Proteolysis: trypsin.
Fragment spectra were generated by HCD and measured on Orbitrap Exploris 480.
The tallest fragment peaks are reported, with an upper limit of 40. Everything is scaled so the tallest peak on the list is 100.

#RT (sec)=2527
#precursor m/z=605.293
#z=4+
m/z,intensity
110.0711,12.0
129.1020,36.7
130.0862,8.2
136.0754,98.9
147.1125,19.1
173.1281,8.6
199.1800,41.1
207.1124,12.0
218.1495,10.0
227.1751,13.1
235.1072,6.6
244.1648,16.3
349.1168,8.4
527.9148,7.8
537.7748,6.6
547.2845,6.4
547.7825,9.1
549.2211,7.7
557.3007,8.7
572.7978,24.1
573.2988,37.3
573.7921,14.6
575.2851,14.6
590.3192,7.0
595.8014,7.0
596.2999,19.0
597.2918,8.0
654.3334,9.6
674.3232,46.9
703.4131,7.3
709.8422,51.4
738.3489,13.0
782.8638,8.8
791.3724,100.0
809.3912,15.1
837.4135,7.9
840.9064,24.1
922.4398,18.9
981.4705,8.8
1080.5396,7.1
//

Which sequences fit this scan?
* LLSNM[+15.9949]YVYAGSEHKHDAQNPK | 99%

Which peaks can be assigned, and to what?
147.11 = y_1, 244.16 = y_2, 557.30 = y_5, 809.39 = y_7, 537.77 = y_9(2+), 674.32 = y_12(2+), 709.84 = y_13(2+), 791.37 = y_14(2+), 527.91 = y_14(3+), 840.91 = y_15(2+), 922.44 = y_16(2+), 227.18 = b_2, 575.29 = b_5, 738.35 = b_6, 837.41 = b_7, 129.10 = y_1-H2O, 130.09 = y_1-NH3, 782.86 = y_14-NH3(2+), 199.18 = a_2, 207.11 = internal YA-CO, 235.11 = internal YA, 349.12 = internal SNM[+15.9949], 110.07 = Imm-H, 136.08 = Imm-Y

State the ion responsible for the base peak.
Identity of m/z 791.3724: y_14(2+) - the last 14 residues (YAGSEHKHDAQNPK), charge 2+.

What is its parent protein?
Large ribosomal subunit protein uL13 (rplM, A0A139LT76, Bacteroides intestinalis), residues 125 to 145.

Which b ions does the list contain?
b2, b5, b6 and b7.

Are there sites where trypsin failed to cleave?
Number missed: 1, directly after K14.